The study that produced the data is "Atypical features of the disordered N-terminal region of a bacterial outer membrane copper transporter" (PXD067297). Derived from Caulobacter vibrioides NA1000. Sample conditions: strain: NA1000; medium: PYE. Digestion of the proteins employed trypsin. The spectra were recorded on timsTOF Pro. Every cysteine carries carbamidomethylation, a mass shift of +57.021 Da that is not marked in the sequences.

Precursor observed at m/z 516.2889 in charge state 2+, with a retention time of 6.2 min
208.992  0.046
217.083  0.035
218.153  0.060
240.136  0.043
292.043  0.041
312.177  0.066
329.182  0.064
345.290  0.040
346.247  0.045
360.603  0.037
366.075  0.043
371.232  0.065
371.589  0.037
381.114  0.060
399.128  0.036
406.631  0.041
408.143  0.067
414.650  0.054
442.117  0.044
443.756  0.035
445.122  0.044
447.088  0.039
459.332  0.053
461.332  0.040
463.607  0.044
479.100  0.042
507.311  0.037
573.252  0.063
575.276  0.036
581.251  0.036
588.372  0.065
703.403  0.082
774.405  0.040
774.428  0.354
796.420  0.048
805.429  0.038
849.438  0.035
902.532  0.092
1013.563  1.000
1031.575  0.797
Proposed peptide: EKADELKAK
Chance of being right: 0.99
Formula: C44H78N12O16
Mass error: -2.5 ppm
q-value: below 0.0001
Protein match: Glutathione-dependent peroxiredoxin (CCNA_03505, A0A0H3CD91)
Residues: 59-67
Species: Caulobacter vibrioides
Measured neutral mass: 1030.563 Da
Order not shown by the fragments: A8-K9
Assignments: y2+ 218.153, b2-H2O+ 240.136, b3+ 329.182, y3+ 346.247, internal ELK 371.232, y4+ 459.332, b5+ 573.252, y5+ 588.372, y6+ 703.403, y7+ 774.428, b7-H2O+ 796.420, y8+ 902.532, precursor+ 1031.575